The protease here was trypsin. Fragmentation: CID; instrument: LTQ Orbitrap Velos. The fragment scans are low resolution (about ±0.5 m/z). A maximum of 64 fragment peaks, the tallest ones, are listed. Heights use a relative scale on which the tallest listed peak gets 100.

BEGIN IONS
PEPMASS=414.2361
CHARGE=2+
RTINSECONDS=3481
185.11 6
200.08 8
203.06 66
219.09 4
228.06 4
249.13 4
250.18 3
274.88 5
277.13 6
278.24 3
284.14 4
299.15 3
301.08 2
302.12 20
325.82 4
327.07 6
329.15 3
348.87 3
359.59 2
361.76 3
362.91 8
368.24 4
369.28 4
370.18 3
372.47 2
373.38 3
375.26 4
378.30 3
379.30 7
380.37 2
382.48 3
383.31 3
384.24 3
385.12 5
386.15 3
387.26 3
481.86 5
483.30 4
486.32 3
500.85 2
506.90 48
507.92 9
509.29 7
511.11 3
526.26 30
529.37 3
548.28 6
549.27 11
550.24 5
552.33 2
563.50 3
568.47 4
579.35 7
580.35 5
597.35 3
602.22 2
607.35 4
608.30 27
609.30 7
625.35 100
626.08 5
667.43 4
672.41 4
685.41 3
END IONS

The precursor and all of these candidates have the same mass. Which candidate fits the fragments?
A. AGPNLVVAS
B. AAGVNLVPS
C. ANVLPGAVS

Pick B, AAGVNLVPS.

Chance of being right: 0.99
Identified fragments:
y_2: 203.06
y_3: 302.12
y_7: 685.41
b_3: 200.08
b_4: 299.15
b_6: 526.26
b_7: 625.35
y_3-H2O: 284.14
b_6-NH3: 509.29
b_7-H2O: 607.35
b_7-NH3: 608.30
b_7-NH3 13C: 609.30